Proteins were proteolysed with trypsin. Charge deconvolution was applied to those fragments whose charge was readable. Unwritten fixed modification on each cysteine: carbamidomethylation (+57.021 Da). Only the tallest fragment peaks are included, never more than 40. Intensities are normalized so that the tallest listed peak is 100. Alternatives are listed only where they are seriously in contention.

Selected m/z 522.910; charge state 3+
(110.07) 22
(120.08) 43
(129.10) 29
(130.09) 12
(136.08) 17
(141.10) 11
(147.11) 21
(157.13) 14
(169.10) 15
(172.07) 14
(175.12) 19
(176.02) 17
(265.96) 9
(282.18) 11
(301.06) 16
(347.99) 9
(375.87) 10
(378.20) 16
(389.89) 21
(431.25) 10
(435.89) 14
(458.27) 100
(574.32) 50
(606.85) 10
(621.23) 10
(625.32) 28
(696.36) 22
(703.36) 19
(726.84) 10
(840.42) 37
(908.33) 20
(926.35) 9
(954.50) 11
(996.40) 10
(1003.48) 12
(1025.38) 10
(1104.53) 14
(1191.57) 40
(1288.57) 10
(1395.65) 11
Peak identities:
147.11 y1 +K
378.20 y4 +SGS
574.32 y6 +PV
703.36 y7 +E
840.42 y8 +H
1003.48 y9 +Y
1104.53 y10 +T
1191.57 y11 +S
1395.65 y13 +GF
726.84 y14^2+ +G
172.07 b2 +NG
129.10 y1-18
130.09 y1-17
110.07 imm H
120.08 imm F
136.08 imm Y
Peptide matches:
1. NGGFSTYHEPVSGSK [99%]
Chemical formula: C68H99N19O24; Monoisotopic mass: 1565.7110 Da; Explained intensity: 47%; Bond coverage: 10 of 14; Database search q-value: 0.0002; Residues whose order the peaks leave open: G3-F4, P10-V11, S12-S14